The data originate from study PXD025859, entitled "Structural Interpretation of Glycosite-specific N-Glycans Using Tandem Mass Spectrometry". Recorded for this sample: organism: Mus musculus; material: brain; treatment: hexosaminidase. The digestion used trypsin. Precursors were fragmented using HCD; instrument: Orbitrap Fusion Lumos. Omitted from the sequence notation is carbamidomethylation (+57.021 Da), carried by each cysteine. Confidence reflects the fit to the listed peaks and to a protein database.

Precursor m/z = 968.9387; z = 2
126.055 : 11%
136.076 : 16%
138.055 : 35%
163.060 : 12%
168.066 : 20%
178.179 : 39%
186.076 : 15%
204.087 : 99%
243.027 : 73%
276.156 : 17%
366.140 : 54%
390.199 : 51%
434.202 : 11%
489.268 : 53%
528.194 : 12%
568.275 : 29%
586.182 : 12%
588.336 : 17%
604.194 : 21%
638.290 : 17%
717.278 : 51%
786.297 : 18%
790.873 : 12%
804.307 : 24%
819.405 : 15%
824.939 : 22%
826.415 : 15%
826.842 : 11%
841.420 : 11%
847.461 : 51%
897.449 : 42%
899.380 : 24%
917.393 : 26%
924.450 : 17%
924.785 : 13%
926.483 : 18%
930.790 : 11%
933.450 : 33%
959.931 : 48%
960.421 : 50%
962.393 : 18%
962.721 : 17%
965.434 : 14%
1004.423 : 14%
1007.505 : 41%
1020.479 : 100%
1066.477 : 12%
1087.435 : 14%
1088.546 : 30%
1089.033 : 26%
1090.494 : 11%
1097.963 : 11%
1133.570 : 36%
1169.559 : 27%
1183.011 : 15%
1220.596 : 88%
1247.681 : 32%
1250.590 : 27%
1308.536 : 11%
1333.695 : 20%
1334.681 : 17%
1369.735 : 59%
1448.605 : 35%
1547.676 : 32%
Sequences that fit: none found